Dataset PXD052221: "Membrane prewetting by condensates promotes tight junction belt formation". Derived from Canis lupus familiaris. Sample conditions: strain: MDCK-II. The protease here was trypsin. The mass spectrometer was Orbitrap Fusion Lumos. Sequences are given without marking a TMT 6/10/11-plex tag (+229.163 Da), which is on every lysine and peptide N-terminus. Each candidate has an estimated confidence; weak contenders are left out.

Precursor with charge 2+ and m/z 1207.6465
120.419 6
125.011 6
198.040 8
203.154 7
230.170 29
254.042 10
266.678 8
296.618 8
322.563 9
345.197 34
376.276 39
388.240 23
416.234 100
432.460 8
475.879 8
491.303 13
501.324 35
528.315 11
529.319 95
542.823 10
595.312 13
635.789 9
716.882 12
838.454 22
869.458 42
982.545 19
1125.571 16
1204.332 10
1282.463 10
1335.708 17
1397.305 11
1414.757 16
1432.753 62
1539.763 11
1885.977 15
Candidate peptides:
- DAIPENLPPLTADFAEDK [99%]
Calculated mass: 2413.2783 Da; Error: +0.1 ppm; Bond coverage: 10 of 17; From protein: Albumin (ALB, P02769); Protein positions: 319-336; Taxon: Bos taurus; Precursor neutral mass: 2413.278 Da; Residues whose order the peaks leave open: P4-N6, P9-L10, T11-D13, F14-E16
Explained peaks:
  230.17 tag ion
  345.20 b1
  376.28 y1
  388.24 a2
  416.23 b2
  491.30 y2
  501.32 a3
  529.32 b3
  595.31 internal-PPLTAD
  716.88 y11(2+)
  838.45 y5
  869.46 b6
  982.55 b7
  1125.57 y8
  1335.71 y10
  1432.75 y11
  1885.98 y15